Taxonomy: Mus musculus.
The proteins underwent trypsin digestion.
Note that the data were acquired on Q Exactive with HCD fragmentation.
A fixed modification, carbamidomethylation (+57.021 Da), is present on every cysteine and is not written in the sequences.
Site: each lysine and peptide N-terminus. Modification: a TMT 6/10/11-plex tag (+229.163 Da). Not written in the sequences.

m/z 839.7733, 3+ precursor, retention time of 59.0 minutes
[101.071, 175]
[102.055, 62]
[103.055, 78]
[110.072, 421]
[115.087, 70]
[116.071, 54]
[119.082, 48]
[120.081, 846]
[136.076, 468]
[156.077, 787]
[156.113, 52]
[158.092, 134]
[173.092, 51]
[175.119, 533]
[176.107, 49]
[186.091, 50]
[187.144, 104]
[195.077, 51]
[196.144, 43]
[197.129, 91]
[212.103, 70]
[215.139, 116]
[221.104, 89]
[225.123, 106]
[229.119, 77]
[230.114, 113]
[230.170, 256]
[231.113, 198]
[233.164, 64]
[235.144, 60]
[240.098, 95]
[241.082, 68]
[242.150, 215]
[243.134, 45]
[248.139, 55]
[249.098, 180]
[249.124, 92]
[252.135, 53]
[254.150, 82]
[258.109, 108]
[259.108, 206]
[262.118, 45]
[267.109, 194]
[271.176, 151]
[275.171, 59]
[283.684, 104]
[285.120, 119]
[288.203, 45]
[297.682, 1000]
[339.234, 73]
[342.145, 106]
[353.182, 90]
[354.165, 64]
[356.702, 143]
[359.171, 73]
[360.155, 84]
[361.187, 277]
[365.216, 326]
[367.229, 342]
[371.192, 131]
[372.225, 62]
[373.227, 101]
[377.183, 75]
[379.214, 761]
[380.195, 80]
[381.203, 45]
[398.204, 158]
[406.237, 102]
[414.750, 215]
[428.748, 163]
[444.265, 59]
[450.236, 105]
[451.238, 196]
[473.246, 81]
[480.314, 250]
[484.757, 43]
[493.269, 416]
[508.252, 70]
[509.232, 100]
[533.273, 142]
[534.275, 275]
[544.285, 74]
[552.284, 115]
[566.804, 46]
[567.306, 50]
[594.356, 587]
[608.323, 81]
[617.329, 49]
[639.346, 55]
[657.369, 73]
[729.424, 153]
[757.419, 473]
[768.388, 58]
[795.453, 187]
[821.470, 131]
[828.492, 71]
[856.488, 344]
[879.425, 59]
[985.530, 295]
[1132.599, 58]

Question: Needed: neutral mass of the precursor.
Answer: From (m/z − 1.00728) × 3 we get 2516.298 Da.

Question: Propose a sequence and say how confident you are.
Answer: HLNYVEFTQFLQELQLEH (99%)

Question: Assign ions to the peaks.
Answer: {"imm. Q": 101.071, "imm. E": 102.055, "imm. H": 110.072, "imm. F": 120.081, "imm. Y": 136.076, "y1": 156.077, "internal-TQ-H2O": 212.103, "internal-EL-CO": 215.139, "internal-EL-H2O": 225.123, "internal-VE": 229.119, "internal-TQ": 230.114, "cleaved tag": 230.170, "internal-FT-H2O": 231.113, "internal-QE-H2O": 240.098, "internal-LQ": 242.150, "internal-EL": 243.134, "internal-FT": 249.124, "internal-QE": 258.109, "y2-H2O": 267.109, "y2": 285.120, "b3²⁺": 297.682, "a1": 339.234, "internal-LQE-H2O": 353.182, "b1": 367.229, "internal-LQE": 371.192, "internal-NYV": 377.183, "b4²⁺": 379.214, "y3-H2O": 380.195, "y3": 398.204, "b5²⁺": 428.748, "b2": 480.314, "b6-NH3²⁺": 484.757, "b6²⁺": 493.269, "y4-H2O": 508.252, "y4-NH3": 509.232, "b7²⁺": 566.804, "b7²⁺+i": 567.306, "b3": 594.356, "b8-H2O²⁺": 608.323, "b8²⁺": 617.329, "y5": 639.346, "a4": 729.424, "b4": 757.419, "y6": 768.388, "a5": 828.492, "b5": 856.488, "y7-NH3": 879.425, "b6": 985.530, "b7": 1132.599}

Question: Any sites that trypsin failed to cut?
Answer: Zero.

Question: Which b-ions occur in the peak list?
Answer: b1, b2, b3, b4, b5, b6, b7 and b8.